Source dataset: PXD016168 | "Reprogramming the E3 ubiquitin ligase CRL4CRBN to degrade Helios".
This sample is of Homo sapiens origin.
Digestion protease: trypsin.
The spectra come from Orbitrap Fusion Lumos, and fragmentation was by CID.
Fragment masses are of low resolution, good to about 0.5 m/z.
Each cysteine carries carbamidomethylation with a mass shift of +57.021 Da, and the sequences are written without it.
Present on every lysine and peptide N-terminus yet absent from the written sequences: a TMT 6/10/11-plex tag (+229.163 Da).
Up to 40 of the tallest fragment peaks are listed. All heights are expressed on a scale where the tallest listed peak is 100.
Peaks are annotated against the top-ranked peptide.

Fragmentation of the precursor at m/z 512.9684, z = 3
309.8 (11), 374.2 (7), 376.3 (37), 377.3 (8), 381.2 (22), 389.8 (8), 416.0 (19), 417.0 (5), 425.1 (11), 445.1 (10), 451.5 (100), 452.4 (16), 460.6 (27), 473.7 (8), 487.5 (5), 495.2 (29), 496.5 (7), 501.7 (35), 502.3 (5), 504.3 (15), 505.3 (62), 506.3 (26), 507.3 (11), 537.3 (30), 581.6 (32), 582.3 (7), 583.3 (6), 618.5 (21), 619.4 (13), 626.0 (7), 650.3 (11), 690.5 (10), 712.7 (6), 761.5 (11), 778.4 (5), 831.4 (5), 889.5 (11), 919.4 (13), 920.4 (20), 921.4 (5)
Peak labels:
mz,ion
376.3,y1 +K
505.3,y2 +E
618.5,y3 +I
309.8,y3++
626.0,y9++
761.5,b5
381.2,b5++
425.1,b6++ +S
919.4,b7 +A
460.6,b7++
581.6,b9++ +IE
889.5,y6-H2O
451.5,b7-H2O++
377.3,y1 isotope
506.3,y2 isotope
Putative IDs:
#1 GLMVMSAIEK (prob. 0.99)
Elemental formula: C62[13C]8H123N13[15N]2O18S2
Mass error: +0.8 ppm
Share of listed intensity explained: 57%
Backbone bonds with an ion: 6 of 9
From protein: Iron-sulfur cluster transfer protein NUBPL (NUBPL, Q8TB37)
Protein positions: 158-167
Order not fixed by the main ion series: L2-M5